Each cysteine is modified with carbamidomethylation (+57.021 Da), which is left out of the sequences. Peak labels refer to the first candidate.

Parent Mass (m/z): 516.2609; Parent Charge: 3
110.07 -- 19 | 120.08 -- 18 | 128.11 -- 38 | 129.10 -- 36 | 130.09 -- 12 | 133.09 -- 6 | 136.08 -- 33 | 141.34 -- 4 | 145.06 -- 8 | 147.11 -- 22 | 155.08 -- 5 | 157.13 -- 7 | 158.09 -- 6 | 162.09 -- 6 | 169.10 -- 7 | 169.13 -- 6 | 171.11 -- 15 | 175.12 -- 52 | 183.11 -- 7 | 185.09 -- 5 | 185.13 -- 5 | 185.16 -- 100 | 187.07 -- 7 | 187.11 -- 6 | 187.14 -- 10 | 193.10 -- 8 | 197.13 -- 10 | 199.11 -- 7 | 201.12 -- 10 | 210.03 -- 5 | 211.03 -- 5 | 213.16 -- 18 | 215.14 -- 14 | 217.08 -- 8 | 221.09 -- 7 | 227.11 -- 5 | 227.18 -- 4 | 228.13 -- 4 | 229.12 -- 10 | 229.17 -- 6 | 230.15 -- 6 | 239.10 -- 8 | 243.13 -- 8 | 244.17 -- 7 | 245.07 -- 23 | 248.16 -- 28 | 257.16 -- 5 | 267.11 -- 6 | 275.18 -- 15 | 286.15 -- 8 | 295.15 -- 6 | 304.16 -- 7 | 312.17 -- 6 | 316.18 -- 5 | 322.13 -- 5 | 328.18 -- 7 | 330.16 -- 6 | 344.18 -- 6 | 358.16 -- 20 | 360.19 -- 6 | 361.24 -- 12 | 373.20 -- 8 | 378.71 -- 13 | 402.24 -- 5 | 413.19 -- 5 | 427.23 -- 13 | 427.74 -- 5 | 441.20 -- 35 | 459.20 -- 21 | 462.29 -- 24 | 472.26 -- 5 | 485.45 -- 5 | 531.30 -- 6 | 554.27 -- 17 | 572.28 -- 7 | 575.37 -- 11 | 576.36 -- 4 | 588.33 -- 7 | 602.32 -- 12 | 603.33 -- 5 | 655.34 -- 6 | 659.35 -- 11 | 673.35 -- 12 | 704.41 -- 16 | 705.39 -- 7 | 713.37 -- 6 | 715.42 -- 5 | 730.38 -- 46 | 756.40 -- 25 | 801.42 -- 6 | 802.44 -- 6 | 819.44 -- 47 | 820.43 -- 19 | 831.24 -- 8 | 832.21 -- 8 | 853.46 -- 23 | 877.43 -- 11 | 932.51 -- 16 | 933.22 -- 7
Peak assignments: y1 +R 175.12, y2 +H 312.17, y4 +YL 588.33, y5 +A 659.35, y6 +P 756.40, y6(2+) 378.71, y7 +P 853.46, y7(2+) 427.23, y13(2+) 730.38, b2 +SG 145.06, y1-17 158.09, y2-17 295.15, y4-17(2+) 286.15, imm. H 110.07, imm. Y 136.08
Proposed sequence: SGETGYVPPAYLHR
Est. probability: 99%
Next best: none
Monoisotopic mass: 1545.7576 Da | Precursor mass error: +2.1 ppm | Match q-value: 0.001 | Protein match: NCK-interacting protein with SH3 domain (Nckipsd, Q9ESJ4) | Position in protein: 42-55 | Organism: Mus musculus | Neutral mass: 1545.761 Da
Apparently also in the isolation window: VLDELTLTK (2+, m/z 516.30): y1 147.11, b2 213.16, y3 361.24, y5 575.37, y6 704.41, y8 932.51

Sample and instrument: Organism of origin: Mus musculus. Conditions of this sample: material: cerebral cortex; genotype: 14-3-3θ S232A knock-in; sex: male; time: 3 months of age; extract: anti-14-3-3θ immunoprecipitation. Digest: trypsin. Acquisition: HCD on LTQ Orbitrap Velos.